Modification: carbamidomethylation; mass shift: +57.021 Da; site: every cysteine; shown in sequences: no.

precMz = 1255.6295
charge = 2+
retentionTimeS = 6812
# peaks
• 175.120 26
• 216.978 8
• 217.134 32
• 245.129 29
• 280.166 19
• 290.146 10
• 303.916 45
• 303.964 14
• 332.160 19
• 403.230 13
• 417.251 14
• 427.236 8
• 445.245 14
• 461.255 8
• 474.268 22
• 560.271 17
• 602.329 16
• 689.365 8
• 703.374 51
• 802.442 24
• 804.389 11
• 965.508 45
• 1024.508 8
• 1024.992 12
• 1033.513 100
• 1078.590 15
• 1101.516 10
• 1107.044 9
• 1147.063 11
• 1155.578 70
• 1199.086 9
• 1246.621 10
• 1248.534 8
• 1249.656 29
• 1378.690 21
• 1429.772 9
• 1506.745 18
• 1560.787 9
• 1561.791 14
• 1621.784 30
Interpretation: LSPFPFSIDQEGNIYVTQALDR
ID confidence: 0.99
Calculated mass: 2509.2489 Da
Precursor error: -1.8 ppm
Backbone bonds with an ion: 18 of 21
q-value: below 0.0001
Source protein: Cadherin-17 (Cdh17, Q9R100)
Species: Mus musculus
Precursor neutral mass: 2509.244 Da
Fragment assignments: {"y1": 175.12, "internal PF-CO": 217.13, "internal PF": 245.13, "b3-H2O": 280.17, "y2": 290.15, "internal SPF": 332.16, "y3": 403.23, "a4": 417.25, "b4-H2O": 427.24, "b4": 445.25, "y4": 474.27, "internal PFSID": 560.27, "y5": 602.33, "b6": 689.37, "y6": 703.37, "y7": 802.44, "y8": 965.51, "y18-H2O 2+": 1024.51, "y18-NH3 2+": 1024.99, "y18 2+": 1033.51, "y9": 1078.59, "y19 2+": 1107.04, "y20-NH3 2+": 1147.06, "y20 2+": 1155.58, "y21 2+": 1199.09, "p-H2O 2+": 1246.62, "y11": 1249.66, "y12": 1378.69, "y13": 1506.75, "y14": 1621.78}

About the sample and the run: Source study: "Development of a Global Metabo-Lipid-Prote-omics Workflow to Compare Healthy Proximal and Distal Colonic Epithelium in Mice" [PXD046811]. The sample derives from Mus musculus. Conditions of this sample: genotype: wild type; health: healthy. The peptides result from digestion with trypsin. Peptides were fragmented with HCD and the spectra were recorded on Q Exactive HF-X.